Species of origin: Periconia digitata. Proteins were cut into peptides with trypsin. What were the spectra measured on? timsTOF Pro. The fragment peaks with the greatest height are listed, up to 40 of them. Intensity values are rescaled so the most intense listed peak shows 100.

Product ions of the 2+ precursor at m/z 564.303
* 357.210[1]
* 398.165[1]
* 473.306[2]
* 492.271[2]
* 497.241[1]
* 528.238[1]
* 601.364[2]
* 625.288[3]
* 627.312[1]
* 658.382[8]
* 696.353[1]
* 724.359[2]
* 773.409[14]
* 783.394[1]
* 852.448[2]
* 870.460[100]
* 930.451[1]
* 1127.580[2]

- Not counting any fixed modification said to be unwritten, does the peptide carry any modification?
  None to report.

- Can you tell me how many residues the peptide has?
  11 amino acid residues.

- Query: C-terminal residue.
  That is lysine (K).

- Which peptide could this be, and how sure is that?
  SGLPDGQVQVK
Estimated confidence: 0.99

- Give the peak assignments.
  m/z 357.21: y3-NH3+
m/z 398.17: PDGQ internal
m/z 473.31: y4+
m/z 492.27: y9++
m/z 601.36: y5+
m/z 625.29: PDGQVQ internal
m/z 658.38: y6+
m/z 773.41: y7+
m/z 852.45: y8-H2O+
m/z 870.46: y8+

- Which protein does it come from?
  Methyltransferase domain-containing protein (PDIGIT_LOCUS12549, A0A9W4UNT0), residues 118 to 128.

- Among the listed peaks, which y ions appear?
  y4, y5, y6, y7, y8 and y9.

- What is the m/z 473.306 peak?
  m/z 473.306 is y4+: the last 4 residues (VQVK), charge 1+.

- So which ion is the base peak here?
  mz=870.460; ion=y8+; description=the last 8 residues (PDGQVQVK), charge 1+